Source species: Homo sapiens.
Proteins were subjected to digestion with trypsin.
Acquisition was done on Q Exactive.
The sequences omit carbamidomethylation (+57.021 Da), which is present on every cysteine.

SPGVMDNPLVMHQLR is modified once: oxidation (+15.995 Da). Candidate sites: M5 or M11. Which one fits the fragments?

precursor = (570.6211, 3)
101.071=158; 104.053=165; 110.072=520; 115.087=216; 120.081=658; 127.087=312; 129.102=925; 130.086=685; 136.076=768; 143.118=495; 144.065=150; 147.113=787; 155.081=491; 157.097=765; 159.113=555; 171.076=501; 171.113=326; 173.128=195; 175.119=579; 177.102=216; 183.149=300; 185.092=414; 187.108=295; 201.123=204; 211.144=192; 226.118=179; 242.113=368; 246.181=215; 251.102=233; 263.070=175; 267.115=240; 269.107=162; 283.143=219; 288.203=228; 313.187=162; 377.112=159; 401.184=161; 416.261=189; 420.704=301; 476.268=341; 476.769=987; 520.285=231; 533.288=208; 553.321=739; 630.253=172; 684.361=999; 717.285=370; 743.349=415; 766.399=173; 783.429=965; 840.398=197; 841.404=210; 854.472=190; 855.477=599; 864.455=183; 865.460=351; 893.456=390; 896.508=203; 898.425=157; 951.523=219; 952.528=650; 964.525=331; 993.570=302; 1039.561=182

It is on M5, making the peptide SPGVM(+15.99)DNPLVMHQLR. With the modification on M5 there is a fit to y5 at 684.361, b7 at 717.285 and y6 at 783.429; with it on M11 there is not.

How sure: 99%
Peaks accounted for:
ion	m/z
y5	684.361
y6	783.429
a2	157.097
y4	553.321
y1	175.119
imm(H)	110.072
b2	185.092
b7	717.285
b3	242.113
y8	993.570
y2	288.203
y7	896.508
y3	416.261
y6-NH3	766.399
PGVM(+15.99)DN internal	630.253
imm(M)	104.053
PGVM(+15.99) internal	401.184
M(+15.99)DN internal	377.112
imm(Q)	101.071